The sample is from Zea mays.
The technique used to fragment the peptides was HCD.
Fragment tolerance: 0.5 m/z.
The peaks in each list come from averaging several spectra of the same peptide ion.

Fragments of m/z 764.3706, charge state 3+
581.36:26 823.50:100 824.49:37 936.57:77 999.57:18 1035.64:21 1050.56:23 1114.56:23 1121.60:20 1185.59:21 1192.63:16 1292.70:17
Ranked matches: {"HGVTADIELVAADYVNTAM(+15.99)ER": "90%"}
Mods: oxidation on M19
Backbone bonds with an ion: 7 of 20
Order taken from the database: H1-D6, I7-E8, Y14-R21
Fragment assignments: 999.57 is y8; 1114.56 is y9; 1185.59 is y10; 581.36 is b6; 823.50 is b8; 936.57 is b9; 1035.64 is b10; 1292.70 is b13; 824.49 is b8 13C